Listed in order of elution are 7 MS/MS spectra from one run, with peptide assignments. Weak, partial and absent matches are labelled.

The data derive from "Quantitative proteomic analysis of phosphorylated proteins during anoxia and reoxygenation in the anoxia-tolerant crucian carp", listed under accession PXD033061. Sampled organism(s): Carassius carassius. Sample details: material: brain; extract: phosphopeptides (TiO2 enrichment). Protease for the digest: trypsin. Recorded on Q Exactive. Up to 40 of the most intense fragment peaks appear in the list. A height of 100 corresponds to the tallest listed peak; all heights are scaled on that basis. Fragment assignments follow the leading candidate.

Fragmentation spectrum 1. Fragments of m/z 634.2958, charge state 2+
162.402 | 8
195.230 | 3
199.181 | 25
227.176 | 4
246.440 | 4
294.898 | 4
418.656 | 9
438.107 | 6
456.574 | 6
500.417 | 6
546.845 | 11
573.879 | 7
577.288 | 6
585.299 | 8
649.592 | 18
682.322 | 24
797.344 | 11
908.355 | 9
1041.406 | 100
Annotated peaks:
y6 682.322
y7 797.344
y9 1041.406
b2 227.176
a2 199.181
Putative IDs:
1) IIDEDSEYAGR - 0.65

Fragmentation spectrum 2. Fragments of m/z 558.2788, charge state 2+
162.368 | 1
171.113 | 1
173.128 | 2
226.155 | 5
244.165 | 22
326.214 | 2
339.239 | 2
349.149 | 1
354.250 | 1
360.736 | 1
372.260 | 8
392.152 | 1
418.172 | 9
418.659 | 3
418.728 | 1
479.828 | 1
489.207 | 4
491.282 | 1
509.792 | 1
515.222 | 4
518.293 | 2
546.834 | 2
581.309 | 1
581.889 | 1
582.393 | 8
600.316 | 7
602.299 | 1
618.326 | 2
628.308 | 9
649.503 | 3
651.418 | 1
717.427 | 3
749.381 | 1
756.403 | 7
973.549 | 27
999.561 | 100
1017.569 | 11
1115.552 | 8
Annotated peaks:
y2 244.165
y3 372.260
y5 582.393
y6 749.381
y2-H2O 226.155
y3-H2O 354.250
y6-H3PO4 651.418
y6-H3PO4^2 326.214
b4-H2O 349.149
prec 1115.552
Putative IDs:
1) [Gln->pyro-Glu]-QGPTS[Phospho]PIKPK - 0.80

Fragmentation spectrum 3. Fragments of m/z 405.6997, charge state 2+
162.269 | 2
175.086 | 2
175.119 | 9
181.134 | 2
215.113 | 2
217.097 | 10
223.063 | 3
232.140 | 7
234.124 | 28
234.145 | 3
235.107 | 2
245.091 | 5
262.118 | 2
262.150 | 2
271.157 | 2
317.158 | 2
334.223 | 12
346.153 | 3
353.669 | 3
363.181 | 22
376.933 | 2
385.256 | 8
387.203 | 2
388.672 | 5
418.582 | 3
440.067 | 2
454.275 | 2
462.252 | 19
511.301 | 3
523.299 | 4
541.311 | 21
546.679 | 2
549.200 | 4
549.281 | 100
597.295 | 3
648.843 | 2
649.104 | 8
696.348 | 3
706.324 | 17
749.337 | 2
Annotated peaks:
y1 175.119
y2 232.140
y3 363.181
y4 462.252
y5 549.281
y6 696.348
b2 262.118
y2-NH3 215.113
y3-NH3 346.153
b2-NH3 245.091
a2 234.124
FS-H2O internal 217.097
FS internal 235.107
Putative IDs:
1) NFSVMGR - 0.98
Modified residues: none
Molecular formula: C34H55N11O10S
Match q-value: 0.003
Source protein: calcium/calmodulin-dependent protein kinase (LOC113112733, A0A6P6QPR7)
Residues the ladder does not order: none

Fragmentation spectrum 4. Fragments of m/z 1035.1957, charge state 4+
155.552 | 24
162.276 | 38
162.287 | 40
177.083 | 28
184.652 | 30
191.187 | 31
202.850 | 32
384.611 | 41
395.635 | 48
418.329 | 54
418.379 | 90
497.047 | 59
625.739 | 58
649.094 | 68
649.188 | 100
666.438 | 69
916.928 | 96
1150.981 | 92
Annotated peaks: none
Putative IDs: no confident match

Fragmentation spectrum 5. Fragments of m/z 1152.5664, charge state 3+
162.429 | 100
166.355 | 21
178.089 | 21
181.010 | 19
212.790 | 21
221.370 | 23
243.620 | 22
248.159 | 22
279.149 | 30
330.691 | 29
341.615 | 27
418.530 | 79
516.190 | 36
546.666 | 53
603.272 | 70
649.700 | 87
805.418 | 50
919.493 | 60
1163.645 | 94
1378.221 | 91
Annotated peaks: none
Putative IDs: no peptide assigned

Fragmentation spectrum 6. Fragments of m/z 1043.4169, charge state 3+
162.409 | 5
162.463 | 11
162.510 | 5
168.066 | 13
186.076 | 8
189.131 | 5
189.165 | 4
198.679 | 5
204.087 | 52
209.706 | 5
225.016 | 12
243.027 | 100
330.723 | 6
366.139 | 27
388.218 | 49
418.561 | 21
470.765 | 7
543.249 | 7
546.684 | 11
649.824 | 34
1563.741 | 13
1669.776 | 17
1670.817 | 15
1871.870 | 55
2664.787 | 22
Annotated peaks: none
Putative IDs: not identified

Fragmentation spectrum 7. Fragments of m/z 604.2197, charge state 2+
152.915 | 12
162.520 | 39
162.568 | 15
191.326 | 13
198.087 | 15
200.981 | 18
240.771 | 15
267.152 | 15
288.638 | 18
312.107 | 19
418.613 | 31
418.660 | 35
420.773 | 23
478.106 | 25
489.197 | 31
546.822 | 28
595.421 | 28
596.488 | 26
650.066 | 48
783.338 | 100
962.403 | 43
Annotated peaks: none
Putative IDs: no peptide assigned